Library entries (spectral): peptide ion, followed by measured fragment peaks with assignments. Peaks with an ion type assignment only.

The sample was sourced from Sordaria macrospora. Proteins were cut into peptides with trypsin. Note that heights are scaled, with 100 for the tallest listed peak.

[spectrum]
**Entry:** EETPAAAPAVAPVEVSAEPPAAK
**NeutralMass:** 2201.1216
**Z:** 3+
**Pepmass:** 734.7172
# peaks
- 169.133 <17> PV-CO internal
- 197.128 <14> PV internal
- 240.134 <15> PAA internal
- 241.081 <4> b2-H2O
- 259.092 <7> b2
- 268.166 <11> PAV internal
- 311.171 <14> PAAA internal
- 326.171 <29> PVE internal
- 337.187 <5> PPAA internal
- 339.203 <11> APAV internal
- 342.129 <6> b3-H2O
- 386.239 <9> y4
- 397.208 <5> APVE internal
- 425.237 <5> PVEV internal
- 479.258 <6> PAAAPA internal
- 483.292 <100> y5
- 510.222 <9> b5-H2O
- 581.256 <11> b6-H2O
- 594.329 <7> y6-H2O
- 599.266 <7> b6
- 612.336 <8> y6
- 652.293 <14> b7-H2O
- 670.305 <19> b7
- 683.372 <15> y7
- 770.403 <44> y8
- 838.390 <8> b9
- 869.470 <22> y9
- 998.516 <23> y10
- 1008.498 <13> b11
- 1097.573 <6> y11
- 1194.631 <37> y12
Probability correct: 0.99

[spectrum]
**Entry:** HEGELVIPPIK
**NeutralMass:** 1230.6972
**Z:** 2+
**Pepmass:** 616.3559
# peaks
- 86.095 <11> Imm-L/I
- 110.071 <41> Imm-H
- 129.102 <5> y1-H2O
- 130.086 <7> y1-NH3
- 147.113 <12> y1
- 183.149 <2> IP-CO internal
- 211.144 <3> IP internal
- 239.113 <13> a2
- 249.098 <11> b2-H2O
- 260.197 <3> y2
- 267.109 <32> b2
- 300.155 <4> GEL internal
- 308.197 <10> IPP internal
- 357.250 <15> y3
- 389.707 <3> b7++
- 399.223 <4> GELV internal
- 436.290 <7> y4-H2O
- 438.233 <4> b8++
- 453.171 <7> b4
- 454.302 <100> y4
- 538.257 <3> a5
- 566.257 <12> b5
- 567.384 <6> y5
- 607.343 <2> parent-H2O++
- 637.330 <7> a6
- 665.324 <35> b6
- 760.393 <4> b7-H2O
- 778.410 <57> b7
- 779.538 <4> y7
- 965.603 <22> y9
- 1094.634 <11> y10
Probability correct: 0.99

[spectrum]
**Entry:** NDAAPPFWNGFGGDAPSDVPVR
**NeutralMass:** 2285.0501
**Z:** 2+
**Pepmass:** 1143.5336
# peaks
- 175.119 <10> y1
- 230.077 <37> b2
- 301.114 <69> b3
- 342.180 <20> PPF internal
- 354.215 <8> y3-NH3
- 371.240 <51> y3
- 372.150 <10> b4
- 470.308 <100> y4
- 528.262 <11> PPFW internal
- 713.319 <7> b7
- 769.417 <34> y7
- 840.458 <82> y8
- 899.399 <6> b8
- 957.961 <39> y18++
- 1012.494 <5> y10
- 1069.524 <23> y11
- 1216.588 <6> y12
- 1217.591 <8> y12 isotope
- 1273.618 <36> y13
- 1387.661 <46> y14
- 1573.724 <14> y15
- 1817.833 <7> y17
- 1897.878 <23> y18-NH3
- 1914.916 <59> y18
Probability correct: 0.99

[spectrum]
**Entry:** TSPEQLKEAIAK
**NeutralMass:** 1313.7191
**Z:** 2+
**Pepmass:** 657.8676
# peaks
- 129.102 <10> y1-H2O
- 130.086 <5> y1-NH3
- 147.113 <13> y1
- 161.092 <12> a2
- 189.087 <10> b2
- 199.107 <6> PE-CO internal
- 200.139 <3> y2-H2O
- 218.149 <15> y2
- 227.103 <10> PE internal
- 331.234 <2> y3
- 355.160 <10> PEQ internal
- 402.270 <4> y4
- 442.267 <4> y8-NH3++
- 450.779 <3> y8++
- 468.243 <5> PEQL internal
- 506.292 <2> y9-H2O++
- 515.301 <3> y9++
- 531.313 <5> y5
- 563.825 <100> y10++
- 607.344 <12> y11++
- 648.864 <3> parent-H2O++
- 772.493 <9> y7
- 883.519 <3> y8-NH3
- 900.552 <12> y8
- 984.506 <3> b9
- 1029.595 <7> y9
- 1097.573 <2> b10
- 1126.645 <17> y10
Probability correct: 0.99

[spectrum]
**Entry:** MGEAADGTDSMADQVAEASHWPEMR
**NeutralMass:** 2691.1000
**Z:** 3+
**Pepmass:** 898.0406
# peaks
- 189.069 <32> b2
- 201.087 <12> EA internal
- 258.109 <47> GEA internal
- 306.159 <28> y2
- 318.111 <52> b3
- 329.145 <12> GEAA internal
- 389.147 <24> b4
- 460.180 <6> b5
- 532.255 <100> y4
- 575.209 <9> b6
- 718.335 <55> y5
- 855.392 <26> y6
- 942.424 <38> y7
- 1013.463 <37> y8
- 1050.941 <6> y19-NH3++
- 1059.444 <21> y19++
- 1142.504 <38> y9
- 1152.499 <15> y21++
- 1152.991 <24> y21++ isotope
- 1213.540 <90> y10
- 1312.615 <28> y11
- 1440.683 <11> y12
- 1555.688 <25> y13
- 1626.724 <39> y14
- 1844.797 <45> y16
- 1959.821 <31> y17
- 2214.911 <17> y20-H2O
- 2232.926 <72> y20
- 2286.931 <9> y21-NH3
Probability correct: 0.99

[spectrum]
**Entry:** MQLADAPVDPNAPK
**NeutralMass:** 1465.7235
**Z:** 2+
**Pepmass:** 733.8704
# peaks
- 104.053 <40> Imm-M
- 129.102 <6> y1-H2O
- 147.112 <4> y1
- 212.103 <4> PN internal
- 242.150 <4> QL internal
- 243.080 <19> b2-NH3
- 244.166 <17> y2
- 260.106 <95> b2
- 283.140 <9> PNA internal
- 300.154 <9> LAD internal
- 312.154 <9> PVD internal
- 313.187 <4> QLA internal
- 315.202 <7> y3
- 371.192 <4> LADA internal
- 373.190 <30> b3
- 509.272 <5> y5-NH3
- 526.298 <100> y5
- 559.252 <6> b5
- 594.288 <13> PVDPNA internal
- 641.325 <11> y6
- 837.445 <81> y8
- 908.483 <37> y9
- 1023.511 <37> y10
- 1094.548 <36> y11
- 1207.634 <37> y12
Probability correct: 0.99